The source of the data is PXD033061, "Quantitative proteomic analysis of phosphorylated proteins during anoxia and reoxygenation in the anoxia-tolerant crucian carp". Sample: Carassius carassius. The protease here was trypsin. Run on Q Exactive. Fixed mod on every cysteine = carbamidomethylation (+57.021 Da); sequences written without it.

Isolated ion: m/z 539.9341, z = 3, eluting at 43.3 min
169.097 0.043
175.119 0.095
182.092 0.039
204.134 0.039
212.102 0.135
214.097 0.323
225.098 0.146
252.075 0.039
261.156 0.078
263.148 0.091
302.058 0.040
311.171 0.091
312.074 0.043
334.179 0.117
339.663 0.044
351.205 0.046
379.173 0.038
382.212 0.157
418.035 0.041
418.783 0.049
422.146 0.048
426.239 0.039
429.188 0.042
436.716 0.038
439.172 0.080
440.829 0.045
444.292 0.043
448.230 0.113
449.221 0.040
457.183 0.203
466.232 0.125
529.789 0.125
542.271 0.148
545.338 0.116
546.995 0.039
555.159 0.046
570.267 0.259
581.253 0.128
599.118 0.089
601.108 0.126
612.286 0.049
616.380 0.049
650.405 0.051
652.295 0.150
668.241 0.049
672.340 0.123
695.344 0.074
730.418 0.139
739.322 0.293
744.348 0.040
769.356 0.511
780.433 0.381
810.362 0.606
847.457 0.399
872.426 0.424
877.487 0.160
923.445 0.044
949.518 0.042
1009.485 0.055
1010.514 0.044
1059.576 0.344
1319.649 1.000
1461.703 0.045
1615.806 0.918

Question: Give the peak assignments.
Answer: 204.13 [y2+], 351.21 [y3+], 466.23 [y4+], 581.25 [y5+], 652.30 [y6+], 739.32 [y7+], 810.36 [y8+], 923.45 [y9+], 225.10 [b2+], 695.34 [b6+], 334.18 [y3-NH3+], 339.66 [b6-NH3++]

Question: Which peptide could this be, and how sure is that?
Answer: {"SHDNKLLASADDFGK": "99%"}

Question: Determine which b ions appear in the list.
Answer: b2 and b6.

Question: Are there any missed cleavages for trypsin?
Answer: The peptide has 1, after K5.